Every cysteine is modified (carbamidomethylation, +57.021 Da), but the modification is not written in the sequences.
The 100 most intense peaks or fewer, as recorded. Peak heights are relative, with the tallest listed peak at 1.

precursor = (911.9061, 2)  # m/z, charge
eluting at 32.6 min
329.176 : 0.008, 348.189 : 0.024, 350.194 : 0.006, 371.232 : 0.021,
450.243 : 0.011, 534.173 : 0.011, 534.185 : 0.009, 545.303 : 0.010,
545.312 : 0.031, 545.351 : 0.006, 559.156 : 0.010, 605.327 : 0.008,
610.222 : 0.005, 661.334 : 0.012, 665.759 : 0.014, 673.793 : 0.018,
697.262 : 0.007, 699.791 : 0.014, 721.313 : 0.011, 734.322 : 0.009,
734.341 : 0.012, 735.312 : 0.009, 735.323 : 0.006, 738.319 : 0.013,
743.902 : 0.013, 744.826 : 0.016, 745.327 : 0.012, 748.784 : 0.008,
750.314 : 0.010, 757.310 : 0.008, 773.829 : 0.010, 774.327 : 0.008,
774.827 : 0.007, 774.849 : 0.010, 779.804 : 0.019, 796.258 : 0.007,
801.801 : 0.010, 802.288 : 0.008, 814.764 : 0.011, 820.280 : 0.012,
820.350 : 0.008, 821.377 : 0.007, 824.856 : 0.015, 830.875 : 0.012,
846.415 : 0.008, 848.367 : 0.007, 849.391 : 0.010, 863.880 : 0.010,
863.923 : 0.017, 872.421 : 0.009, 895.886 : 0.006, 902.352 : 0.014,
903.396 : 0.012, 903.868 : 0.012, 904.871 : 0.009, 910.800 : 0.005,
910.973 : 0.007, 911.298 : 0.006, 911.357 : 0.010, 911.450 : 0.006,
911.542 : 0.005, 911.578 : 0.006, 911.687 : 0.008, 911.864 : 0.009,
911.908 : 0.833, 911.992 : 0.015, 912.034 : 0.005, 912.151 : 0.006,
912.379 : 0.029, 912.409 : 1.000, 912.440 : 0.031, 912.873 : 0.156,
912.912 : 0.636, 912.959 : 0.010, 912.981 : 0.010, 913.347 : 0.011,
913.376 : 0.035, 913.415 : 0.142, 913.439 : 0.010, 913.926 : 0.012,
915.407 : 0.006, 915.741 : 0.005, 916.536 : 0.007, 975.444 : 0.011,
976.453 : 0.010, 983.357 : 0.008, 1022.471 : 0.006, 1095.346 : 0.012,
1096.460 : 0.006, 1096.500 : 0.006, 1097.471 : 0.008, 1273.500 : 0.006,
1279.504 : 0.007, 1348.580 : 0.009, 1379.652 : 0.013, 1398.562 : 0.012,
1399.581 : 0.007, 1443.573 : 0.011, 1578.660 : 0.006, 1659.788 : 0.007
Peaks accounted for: y5 545.30, y7 846.42, y8 975.44, y10 2+ 673.79, y11 2+ 738.32, y12 2+ 773.83, b3 348.19, b5 605.33, b6 848.37, b13 2+ 824.86, y13-H2O 2+ 821.38, precursor-NH3 2+ 903.40, precursor 2+ 911.91, y12 2+ iso1 774.33, y12 2+ iso2 774.83, y8 iso1 976.45
Best match: YLAEKY[Phospho]EWDVAEAR (prob. 0.99)
Elemental formula: C80H116N19O28P | Calculated monoisotopic mass: 1821.7975 Da | Precursor mass error: +0.1 ppm | Cleavages seen: 8 of 13 | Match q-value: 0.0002 | From protein: Elongation factor 2 (EEF2, P13639) | Taxon: Homo sapiens

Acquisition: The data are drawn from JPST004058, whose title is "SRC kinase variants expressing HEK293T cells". Origin (species): Homo sapiens. Experimental condition: strain: HEK293T; material: cell lysate; extract: TiO2 phosphopeptide enrichment. The digest was prepared with trypsin.